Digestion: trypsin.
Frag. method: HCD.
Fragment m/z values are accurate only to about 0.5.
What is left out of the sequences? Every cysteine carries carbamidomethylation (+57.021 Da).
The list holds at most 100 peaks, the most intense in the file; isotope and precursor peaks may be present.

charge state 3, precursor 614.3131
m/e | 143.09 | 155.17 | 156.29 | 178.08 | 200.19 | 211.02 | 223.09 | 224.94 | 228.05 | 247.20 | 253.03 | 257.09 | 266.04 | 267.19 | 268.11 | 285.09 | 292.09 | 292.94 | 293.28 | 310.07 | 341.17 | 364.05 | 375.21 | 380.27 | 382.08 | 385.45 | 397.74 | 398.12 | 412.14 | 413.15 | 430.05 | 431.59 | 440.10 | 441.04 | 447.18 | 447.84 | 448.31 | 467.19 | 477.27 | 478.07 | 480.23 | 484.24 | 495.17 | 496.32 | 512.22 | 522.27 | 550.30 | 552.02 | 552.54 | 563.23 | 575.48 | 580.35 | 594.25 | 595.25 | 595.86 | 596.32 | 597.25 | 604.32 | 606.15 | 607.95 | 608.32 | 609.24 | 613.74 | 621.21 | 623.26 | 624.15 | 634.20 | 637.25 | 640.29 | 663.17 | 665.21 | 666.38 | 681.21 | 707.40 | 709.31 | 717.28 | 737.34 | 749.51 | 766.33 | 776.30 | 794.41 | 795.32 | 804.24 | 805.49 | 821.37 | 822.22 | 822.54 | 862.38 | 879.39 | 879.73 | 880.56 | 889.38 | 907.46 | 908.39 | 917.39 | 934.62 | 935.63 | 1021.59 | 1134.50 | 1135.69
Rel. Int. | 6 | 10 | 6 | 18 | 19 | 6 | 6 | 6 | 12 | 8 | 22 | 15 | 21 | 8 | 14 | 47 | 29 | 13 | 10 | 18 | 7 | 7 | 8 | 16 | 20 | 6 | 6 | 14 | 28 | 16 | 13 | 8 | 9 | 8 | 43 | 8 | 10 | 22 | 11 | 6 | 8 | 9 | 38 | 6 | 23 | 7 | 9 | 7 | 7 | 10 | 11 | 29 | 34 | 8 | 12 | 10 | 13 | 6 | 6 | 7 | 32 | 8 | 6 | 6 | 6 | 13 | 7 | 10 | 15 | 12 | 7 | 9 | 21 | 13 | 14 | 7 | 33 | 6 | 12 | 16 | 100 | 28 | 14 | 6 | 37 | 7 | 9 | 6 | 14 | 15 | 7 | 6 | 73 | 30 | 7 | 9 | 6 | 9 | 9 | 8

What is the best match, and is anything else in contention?
LEDHLEGIINIFHQY
Estimated probability: 99%

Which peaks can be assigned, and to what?
292.09 = y2-H2O; 310.07 = y2; 397.74 = b7++; 447.18 = y3; 495.17 = b4; 496.32 = b4 13C; 594.25 = y4; 595.25 = y4 13C; 608.32 = b5; 609.24 = b5 13C; 707.40 = y5; 709.31 = a6; 737.34 = b6; 766.33 = b13++ or a7; 776.30 = b7-H2O; 794.41 = b7; 795.32 = b7 13C; 821.37 = y6; 822.22 = y6 13C; 889.38 = b8-H2O; 907.46 = b8; 908.39 = b8 13C; 1134.50 = b10; 1135.69 = b10 13C

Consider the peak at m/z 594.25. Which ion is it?
The peak at m/z 594.25 belongs to y4, i.e. the last 4 residues (FHQY), charge 1+.

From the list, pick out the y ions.
y2, y3, y4, y5 and y6.